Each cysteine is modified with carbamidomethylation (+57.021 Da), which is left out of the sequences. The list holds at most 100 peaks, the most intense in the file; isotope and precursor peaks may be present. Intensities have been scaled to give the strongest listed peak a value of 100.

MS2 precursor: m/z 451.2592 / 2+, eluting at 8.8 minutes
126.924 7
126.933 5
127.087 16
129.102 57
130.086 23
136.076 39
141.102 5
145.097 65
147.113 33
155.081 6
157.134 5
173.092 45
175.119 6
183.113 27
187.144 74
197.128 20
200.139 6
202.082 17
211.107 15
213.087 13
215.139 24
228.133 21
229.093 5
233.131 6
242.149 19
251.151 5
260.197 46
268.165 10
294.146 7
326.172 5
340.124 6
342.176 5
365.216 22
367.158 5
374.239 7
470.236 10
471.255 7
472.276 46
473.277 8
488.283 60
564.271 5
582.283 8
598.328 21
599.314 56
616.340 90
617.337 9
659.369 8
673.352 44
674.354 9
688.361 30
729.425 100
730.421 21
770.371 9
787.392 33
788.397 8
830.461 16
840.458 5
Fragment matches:
| m/z | ion |
|---|---|
| 129.102 | y1-H2O |
| 130.086 | y1-NH3 |
| 145.097 | a2 |
| 147.113 | y1 |
| 155.081 | b2-H2O |
| 173.092 | b2 |
| 187.144 | internal-TL-CO |
| 197.128 | internal-TL-H2O |
| 200.139 | internal-NL-CO |
| 215.139 | internal-TL |
| 228.133 | internal-NL |
| 229.093 | internal-NN |
| 242.149 | internal-LQ |
| 260.197 | y2 |
| 268.165 | b3-H2O |
| 342.176 | internal-NNL |
| 365.216 | y6^2 |
| 374.239 | y3 |
| 470.236 | internal-LQNN |
| 471.255 | y4-NH3 |
| 488.283 | y4 |
| 599.314 | y5-NH3 |
| 616.340 | y5 |
| 729.425 | y6 |
ID: ATLQNNLK 0.99
Modified residues: none
Formula: C38H68N12O13
Error: +1.1 ppm
Measured neutral mass: 900.504 Da
Order taken from the database: A1-T2

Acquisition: The peptides come from proteins digested with trypsin. Dissociation method: HCD.